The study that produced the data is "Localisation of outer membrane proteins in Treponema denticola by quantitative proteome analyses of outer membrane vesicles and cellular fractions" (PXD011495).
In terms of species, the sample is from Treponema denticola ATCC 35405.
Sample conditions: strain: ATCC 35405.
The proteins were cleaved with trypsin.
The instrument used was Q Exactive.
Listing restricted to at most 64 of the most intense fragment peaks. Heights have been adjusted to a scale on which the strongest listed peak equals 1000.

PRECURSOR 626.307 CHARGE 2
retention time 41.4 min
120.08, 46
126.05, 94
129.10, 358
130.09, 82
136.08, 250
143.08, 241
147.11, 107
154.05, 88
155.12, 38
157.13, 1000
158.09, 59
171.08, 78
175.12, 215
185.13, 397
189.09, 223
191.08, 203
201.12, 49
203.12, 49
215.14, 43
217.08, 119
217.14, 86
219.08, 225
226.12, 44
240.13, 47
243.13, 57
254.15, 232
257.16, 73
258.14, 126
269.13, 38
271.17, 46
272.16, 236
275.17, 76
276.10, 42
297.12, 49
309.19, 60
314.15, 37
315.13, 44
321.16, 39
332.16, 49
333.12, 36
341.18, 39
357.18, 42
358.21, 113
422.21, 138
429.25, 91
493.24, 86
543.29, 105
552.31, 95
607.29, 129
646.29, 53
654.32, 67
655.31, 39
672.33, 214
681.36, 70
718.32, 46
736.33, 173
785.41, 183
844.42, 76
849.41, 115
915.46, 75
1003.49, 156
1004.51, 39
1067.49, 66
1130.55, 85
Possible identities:
1. AISMIENAM[+15.9949]QK (confidence 0.99)
Theoretical neutral mass: 1250.5999 Da
Share of listed intensity explained: 59%
Cleavages seen: 9 of 10
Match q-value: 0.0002
Taxon: Treponema denticola
Peak identities: 129.10 -> y1-H2O, 130.09 -> y1-NH3, 147.11 -> y1, 157.13 -> a2, 185.13 -> b2, 254.15 -> b3-H2O, 257.16 -> y2-H2O, 258.14 -> y2-NH3, 272.16 -> b3, 275.17 -> y2, 297.12 -> internal-ENA-H2O, 314.15 -> internal-ISM-H2O, 315.13 -> internal-ENA, 332.16 -> internal-ISM, 333.12 -> internal-NAM[+15.9949], 358.21 -> y3-CH4SO, 422.21 -> y3, 429.25 -> y4-CH4SO, 493.24 -> y4, 543.29 -> y5-CH4SO, 607.29 -> y5, 672.33 -> y6-CH4SO, 718.32 -> y6-H2O, 736.33 -> y6, 785.41 -> y7-CH4SO, 849.41 -> y7, 1003.49 -> y9-CH4SO, 1067.49 -> y9